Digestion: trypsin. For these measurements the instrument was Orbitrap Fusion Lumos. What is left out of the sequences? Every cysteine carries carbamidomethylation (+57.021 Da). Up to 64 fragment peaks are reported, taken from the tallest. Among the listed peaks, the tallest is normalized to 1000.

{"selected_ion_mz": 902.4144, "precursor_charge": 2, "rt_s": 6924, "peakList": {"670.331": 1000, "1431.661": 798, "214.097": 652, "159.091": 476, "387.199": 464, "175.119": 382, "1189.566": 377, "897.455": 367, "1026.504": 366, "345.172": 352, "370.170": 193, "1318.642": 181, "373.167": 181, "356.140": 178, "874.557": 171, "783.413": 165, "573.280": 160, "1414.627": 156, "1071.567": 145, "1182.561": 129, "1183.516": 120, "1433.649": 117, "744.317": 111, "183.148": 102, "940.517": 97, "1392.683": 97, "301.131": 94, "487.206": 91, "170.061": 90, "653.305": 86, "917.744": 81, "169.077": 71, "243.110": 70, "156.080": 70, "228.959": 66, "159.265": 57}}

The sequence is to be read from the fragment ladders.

The precursor appears at m/z 902.4144 with charge 2+; its neutral mass is 1802.814 Da.

In the y series, reading runs from the C-terminus and begins at water plus a proton (19.018):
y1 175.119: +156.101 = R
y3 387.199: +212.080 = possibly D + P (order not shown)
y4 573.280: +186.081 = W
y5 670.331: +97.051 = P
y6 783.413: +113.082 = L/I
y7 897.455: +114.042 = N
y8 1026.504: +129.049 = E
y9 1189.566: +163.062 = Y
y11 1431.661: +242.095 = possibly N + Q (order not shown)
Step from the last y ion to MH+: 372.16 = perhaps W + W

b ions, from the N-terminus, starting at a proton (1.007):
b2 373.167: +372.160 = perhaps W + W
b3 487.206: +114.039 = N

The complement of y 1189.566 lies 128.06 from b 487.206: Q

That gives <372.160>NQYENLPW<212.080>R; these steps do not settle the rest. L is written for L/I.

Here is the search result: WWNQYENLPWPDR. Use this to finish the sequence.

372.160 Da is WW, whose residues add up to 372.159.
212.080 Da is PD, whose residues add up to 212.080.
Total: 1802.817 Da calculated, 1802.814 Da from the precursor.

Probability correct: 99%
Interpreted peaks: 175.119 (y1+); 387.199 (y3+); 573.280 (y4+); 670.331 (y5+); 783.413 (y6+); 897.455 (y7+); 1026.504 (y8+); 1189.566 (y9+); 1431.661 (y11+); 373.167 (b2+); 487.206 (b3+); 370.170 (y3-NH3+); 653.305 (y5-NH3+); 1414.627 (y11-NH3+); 345.172 (a2+); 243.110 (internal-NQ); 301.131 (internal-WN); 159.091 (imm(W))